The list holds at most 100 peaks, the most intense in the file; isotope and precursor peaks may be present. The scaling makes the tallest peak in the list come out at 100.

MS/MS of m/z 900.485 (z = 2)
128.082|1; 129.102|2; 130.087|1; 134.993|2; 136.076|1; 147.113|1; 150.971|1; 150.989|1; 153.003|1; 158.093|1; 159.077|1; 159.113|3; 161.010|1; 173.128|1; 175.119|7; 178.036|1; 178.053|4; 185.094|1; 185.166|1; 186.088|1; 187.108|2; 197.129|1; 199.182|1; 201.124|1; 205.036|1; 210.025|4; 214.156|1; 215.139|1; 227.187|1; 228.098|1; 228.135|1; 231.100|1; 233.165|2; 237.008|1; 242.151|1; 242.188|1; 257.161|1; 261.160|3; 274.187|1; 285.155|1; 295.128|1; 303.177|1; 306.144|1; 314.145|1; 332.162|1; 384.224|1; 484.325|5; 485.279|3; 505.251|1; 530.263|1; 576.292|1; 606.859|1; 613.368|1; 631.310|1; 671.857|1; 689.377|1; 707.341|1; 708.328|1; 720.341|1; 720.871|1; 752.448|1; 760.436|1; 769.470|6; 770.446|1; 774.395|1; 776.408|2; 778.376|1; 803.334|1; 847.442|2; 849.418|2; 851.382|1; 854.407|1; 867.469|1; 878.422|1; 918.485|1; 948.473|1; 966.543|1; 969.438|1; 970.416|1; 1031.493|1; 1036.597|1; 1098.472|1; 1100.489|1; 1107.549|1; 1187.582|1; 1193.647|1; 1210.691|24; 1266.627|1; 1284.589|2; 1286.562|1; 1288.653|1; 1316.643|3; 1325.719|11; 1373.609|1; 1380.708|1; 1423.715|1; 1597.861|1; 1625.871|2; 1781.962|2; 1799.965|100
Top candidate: FLVDDGGLVDREPIVR
Est. probability: 0.90
Competing matches: none found
Modified residues: none
Bonds covered: 9 of 15
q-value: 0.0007
Source protein: eIF-2-alpha kinase activator GCN1 (GCN1, P33892)
Location: 1211-1226
Stretches of unproven order: F1-L2, G6-D10, P13-I14
Assignments:
precursor: 1799.965
y11: 1210.691
y12: 1325.719
y1: 175.119
y6: 769.470
y4: 484.325
b2: 261.160
b12: 1316.643
a2: 233.165
int(GGL): 228.135
y7-NH3: 867.469
y2-NH3: 257.161
y13-NH3: 1423.715
y5: 613.368
y1-NH3: 158.093
y6-NH3: 752.448
y8-NH3: 966.543
y2: 274.187
a12: 1288.653
y13²⁺: 720.871

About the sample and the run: Species listed for the study: Chlamydomonas reinhardtii and Saccharomyces cerevisiae. Sample conditions: material: cell lysate; medium: full medium with 2% glucose; extract: GFP-Trap co-immunoprecipitation, on-bead tryptic digest. The peptides come from proteins digested with trypsin. Instrument for these spectra: Q Exactive HF. Processing: isotope clusters collapsed and converted to charge 1; other peaks left as measured.